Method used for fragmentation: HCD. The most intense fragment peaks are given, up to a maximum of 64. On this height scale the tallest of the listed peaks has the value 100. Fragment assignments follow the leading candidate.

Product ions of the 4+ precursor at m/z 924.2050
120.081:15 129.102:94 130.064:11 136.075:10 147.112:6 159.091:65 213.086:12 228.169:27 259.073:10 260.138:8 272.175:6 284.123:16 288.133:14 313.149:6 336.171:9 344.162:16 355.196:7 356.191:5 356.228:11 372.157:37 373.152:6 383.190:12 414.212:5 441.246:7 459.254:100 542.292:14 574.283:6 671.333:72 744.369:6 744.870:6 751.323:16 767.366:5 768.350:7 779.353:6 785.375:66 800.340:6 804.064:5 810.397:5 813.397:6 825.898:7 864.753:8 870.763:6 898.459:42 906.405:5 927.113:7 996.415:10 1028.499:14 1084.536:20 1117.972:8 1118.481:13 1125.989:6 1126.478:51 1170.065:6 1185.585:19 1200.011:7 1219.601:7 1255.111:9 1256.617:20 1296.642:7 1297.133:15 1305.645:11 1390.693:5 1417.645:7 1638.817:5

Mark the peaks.
129.102 y1-H2O | 136.075 imm. Y | 147.112 y1 | 159.091 imm. W | 213.086 internal-PD | 228.169 b2 | 260.138 internal-TW-CO | 284.123 internal-PDA | 288.133 internal-TW | 313.149 internal-PSQ | 336.171 y6^2+ | 356.228 b3 | 383.190 internal-PDAV | 414.212 internal-WLN | 441.246 y4-H2O | 459.254 y4 | 542.292 b5 | 574.283 y5 | 671.333 y6 | 744.369 b14^2+ | 744.870 b14^2+ isotope | 767.366 y7-H2O | 768.350 y7-NH3 | 785.375 y7 | 813.397 b22^3+ | 825.898 b15^2+ | 870.763 b24^3+ | 898.459 y8 | 1028.499 b18^2+ | 1084.536 y9 | 1118.481 b11 | 1170.065 b21^2+ | 1185.585 y10 | 1219.601 b22^2+ | 1255.111 b23^2+ | 1256.617 y11 | 1305.645 b24^2+ | 1638.817 y15

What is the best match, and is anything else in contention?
{"VKQADSGSSEEKQLYNKYPDAVATWLNPDPSQK": "99%"}

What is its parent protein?
Osteopontin (SPP1, P10451), residues 19 to 51.

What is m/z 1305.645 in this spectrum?
The annotation at m/z 1305.645 is b24^2+, which stands for the first 24 residues (VKQADSGSSEEKQLYNKYPDAVAT), charge 2+.

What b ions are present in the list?
b2, b3, b5, b11, b14, b15, b18, b21, b22, b23 and b24.